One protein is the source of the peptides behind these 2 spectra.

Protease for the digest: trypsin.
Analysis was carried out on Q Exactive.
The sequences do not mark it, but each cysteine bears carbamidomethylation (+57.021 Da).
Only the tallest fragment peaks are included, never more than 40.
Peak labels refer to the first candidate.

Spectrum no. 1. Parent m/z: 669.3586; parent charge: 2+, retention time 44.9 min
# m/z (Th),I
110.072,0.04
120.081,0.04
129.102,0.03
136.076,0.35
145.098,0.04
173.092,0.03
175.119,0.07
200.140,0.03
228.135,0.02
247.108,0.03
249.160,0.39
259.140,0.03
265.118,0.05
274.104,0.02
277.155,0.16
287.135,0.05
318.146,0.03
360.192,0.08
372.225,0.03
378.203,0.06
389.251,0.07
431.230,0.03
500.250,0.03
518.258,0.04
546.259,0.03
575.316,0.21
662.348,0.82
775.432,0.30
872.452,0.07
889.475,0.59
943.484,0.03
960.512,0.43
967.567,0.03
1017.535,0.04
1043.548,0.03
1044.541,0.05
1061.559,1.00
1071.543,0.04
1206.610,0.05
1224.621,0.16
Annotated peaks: 175.119 -> y1 | 389.251 -> y3 | 575.316 -> y5 | 662.348 -> y6 | 775.432 -> y7 | 889.475 -> y8 | 960.512 -> y9 | 1061.559 -> y10 | 1224.621 -> y11 | 277.155 -> b2 | 378.203 -> b3 | 372.225 -> y3-NH3 | 872.452 -> y8-NH3 | 943.484 -> y9-NH3 | 1043.548 -> y10-H2O | 1206.610 -> y11-H2O | 360.192 -> b3-H2O | 431.230 -> b4-H2O | 546.259 -> b5-NH3 | 1044.541 -> b10-H2O | 249.160 -> a2 | 145.098 -> int. TA-CO | 173.092 -> int. TA | 200.140 -> int. NI-CO | 228.135 -> int. NI | 247.108 -> int. YT-H2O | 265.118 -> int. YT | 274.104 -> int. SGE | 287.135 -> int. TAN | 136.076 -> imm(Y)
Candidates:
#1 IYTANISGELTR (99%)

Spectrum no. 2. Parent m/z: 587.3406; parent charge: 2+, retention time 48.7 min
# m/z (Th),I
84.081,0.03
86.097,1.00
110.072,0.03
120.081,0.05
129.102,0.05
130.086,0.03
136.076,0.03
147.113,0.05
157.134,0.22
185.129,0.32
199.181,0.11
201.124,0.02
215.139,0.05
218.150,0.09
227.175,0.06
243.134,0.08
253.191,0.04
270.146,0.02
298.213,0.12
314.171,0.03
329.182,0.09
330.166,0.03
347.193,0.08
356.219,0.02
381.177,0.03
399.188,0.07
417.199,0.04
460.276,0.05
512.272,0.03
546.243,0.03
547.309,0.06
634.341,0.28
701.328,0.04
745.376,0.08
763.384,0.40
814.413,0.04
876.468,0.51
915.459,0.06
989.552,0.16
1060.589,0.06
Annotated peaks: 147.113 -> y1 | 218.150 -> y2 | 347.193 -> y3 | 460.276 -> y4 | 547.309 -> y5 | 634.341 -> y6 | 763.384 -> y7 | 876.468 -> y8 | 989.552 -> y9 | 1060.589 -> y10 | 185.129 -> b2 | 298.213 -> b3 | 129.102 -> y1-H2O | 130.086 -> y1-NH3 | 201.124 -> y2-NH3 | 329.182 -> y3-H2O | 330.166 -> y3-NH3 | 745.376 -> y7-H2O | 157.134 -> a2 | 199.181 -> int. IL-CO | 215.139 -> int. LE-CO | 227.175 -> int. IL | 243.134 -> int. LE | 314.171 -> int. IEA | 356.219 -> int. ILE | 417.199 -> int. LESS | 84.081 -> imm(K-NH3) | 86.097 -> imm(L/I)
Candidates:
#1 LAILESSIEAK (99%)

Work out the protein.
DUF342 domain-containing protein (FUT82_06145, A0A0B7GQR1, Treponema phagedenis).

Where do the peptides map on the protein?
IYTANISGELTR (435-446), LAILESSIEAK (625-635).

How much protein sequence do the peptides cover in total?
Of 726 residues, they cover 23 (3%).